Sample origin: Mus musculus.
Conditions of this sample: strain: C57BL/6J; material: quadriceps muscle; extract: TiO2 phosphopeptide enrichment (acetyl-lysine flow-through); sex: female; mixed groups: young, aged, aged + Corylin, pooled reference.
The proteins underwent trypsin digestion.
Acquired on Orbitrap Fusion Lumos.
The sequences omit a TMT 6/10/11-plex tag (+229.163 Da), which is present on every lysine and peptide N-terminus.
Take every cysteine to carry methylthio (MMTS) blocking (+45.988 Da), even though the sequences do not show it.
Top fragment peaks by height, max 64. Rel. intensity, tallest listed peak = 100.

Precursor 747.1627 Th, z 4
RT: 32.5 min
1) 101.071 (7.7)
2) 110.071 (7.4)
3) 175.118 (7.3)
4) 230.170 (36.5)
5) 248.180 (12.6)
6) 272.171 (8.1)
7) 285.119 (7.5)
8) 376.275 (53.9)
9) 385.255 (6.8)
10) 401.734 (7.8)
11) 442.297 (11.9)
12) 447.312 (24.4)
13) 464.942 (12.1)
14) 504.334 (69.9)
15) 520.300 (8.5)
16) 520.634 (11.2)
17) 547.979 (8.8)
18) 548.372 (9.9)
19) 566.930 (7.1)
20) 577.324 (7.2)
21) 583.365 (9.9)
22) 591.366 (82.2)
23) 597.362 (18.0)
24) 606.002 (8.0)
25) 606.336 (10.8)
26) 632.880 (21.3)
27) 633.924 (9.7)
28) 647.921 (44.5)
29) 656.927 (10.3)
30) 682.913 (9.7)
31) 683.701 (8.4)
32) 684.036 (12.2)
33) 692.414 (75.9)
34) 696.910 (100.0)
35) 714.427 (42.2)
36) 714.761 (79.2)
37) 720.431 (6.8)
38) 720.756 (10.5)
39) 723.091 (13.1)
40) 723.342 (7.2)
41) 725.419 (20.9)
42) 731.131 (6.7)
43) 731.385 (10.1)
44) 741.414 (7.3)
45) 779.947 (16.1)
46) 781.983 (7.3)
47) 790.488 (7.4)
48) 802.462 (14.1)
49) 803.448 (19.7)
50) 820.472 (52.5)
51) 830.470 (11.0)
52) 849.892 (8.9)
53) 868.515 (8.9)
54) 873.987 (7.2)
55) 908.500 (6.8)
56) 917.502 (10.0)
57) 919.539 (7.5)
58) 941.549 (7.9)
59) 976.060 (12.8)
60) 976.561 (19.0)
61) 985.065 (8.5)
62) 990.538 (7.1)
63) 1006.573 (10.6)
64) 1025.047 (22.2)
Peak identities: 101.07 is Imm-Q, 230.17 is tag ion, 376.28 is y1, 401.73 is y6-H2O^2+, 442.30 is b4-H3PO4^2+, 447.31 is y2, 464.94 is b8^3+, 504.33 is y3, 548.37 is b6-H3PO4^2+, 591.37 is y4, 597.36 is b6^2+, 632.88 is b7^2+, 647.92 is b8-H3PO4^2+, 692.41 is y5, 696.91 is b8^2+, 779.95 is b10-H2O^2+, 790.49 is b11-H3PO4^2+, 802.46 is y6-H2O, 803.45 is y6-NH3, 820.47 is y6, 830.47 is b11-H2O^2+, 873.99 is b12-H2O^2+, 917.50 is b13-H2O^2+, 919.54 is y7, 941.55 is b14-H3PO4^2+, 985.07 is b15-H3PO4^2+, 990.54 is b14^2+, 1006.57 is y8, 1025.05 is b15-H2O^2+
Likeliest peptide: KRAS[+79.9663]LVAQPSTSSQSVQTSGAK (99%)
Molecular formula: C115[13C]12H221N33[15N]3O43P
Calculated mass: 2984.6264 Da
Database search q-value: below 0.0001
Protein match: SAYSvFN domain-containing protein 1 (Saysd1, Q8K190)
Protein positions: 13-34
Neutral mass: 2984.622 Da